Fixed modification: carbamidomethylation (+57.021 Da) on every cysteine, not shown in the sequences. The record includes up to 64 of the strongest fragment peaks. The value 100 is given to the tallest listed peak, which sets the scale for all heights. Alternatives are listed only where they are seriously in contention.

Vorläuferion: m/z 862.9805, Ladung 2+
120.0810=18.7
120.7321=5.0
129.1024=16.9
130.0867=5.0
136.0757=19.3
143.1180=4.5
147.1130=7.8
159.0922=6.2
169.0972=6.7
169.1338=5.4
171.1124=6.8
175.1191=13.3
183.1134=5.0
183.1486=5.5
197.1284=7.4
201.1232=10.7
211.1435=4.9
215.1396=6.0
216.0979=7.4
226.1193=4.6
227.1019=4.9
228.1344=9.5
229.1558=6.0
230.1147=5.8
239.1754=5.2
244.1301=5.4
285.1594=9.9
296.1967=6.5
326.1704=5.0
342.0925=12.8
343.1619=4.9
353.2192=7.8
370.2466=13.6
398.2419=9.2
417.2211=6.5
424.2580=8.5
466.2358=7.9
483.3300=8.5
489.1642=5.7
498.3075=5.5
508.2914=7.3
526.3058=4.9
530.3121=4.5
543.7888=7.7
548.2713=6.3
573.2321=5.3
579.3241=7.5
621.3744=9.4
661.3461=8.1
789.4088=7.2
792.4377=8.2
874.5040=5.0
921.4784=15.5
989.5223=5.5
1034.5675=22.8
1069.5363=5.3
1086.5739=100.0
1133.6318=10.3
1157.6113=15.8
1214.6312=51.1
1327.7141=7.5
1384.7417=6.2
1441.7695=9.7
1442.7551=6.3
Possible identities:
* LGLGGLGAPSLQMLNAGR 0.99
Explained intensity: 50% | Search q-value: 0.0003 | Source protein: Golgi apyrase (YND1_1, A0ABP0AVQ0) | Position in protein: 715-732 | Neutral mass: 1723.946 Da | Residues whose order the peaks leave open: L1-G2, S10-L11, N15-G17
Assigned peaks:
y1: 175.1191
y4: 417.2211
y5: 530.3121
y6: 661.3461
y7: 789.4088
y9: 989.5223
y10: 1086.5739
y10²⁺: 543.7888
y11: 1157.6113
y12: 1214.6312
y13: 1327.7141
y14: 1384.7417
y15: 1441.7695
b2: 171.1124
b5: 398.2419
y10-NH3: 1069.5363
b8-H2O: 621.3744
a2: 143.1180
a5: 370.2466
internal-AP: 169.0972
internal-SL-H2O: 183.1134
internal-SL: 201.1232
internal-GAP: 226.1193
internal-LN: 228.1344

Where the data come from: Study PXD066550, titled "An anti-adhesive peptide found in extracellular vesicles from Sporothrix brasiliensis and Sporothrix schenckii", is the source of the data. Origin (species): Sporothrix sp. EVs lyophilized, bead-lysed in 8 M urea, reduced (DTT), alkylated (iodoacetamide), trypsin-digested, stage-tip desalted; nanoLC C18 90-min gradient on Orbitrap Exploris 480, DDA with HCD. Enzymatic digestion was performed using trypsin. Which instrument and fragmentation? Orbitrap Exploris 480 and HCD.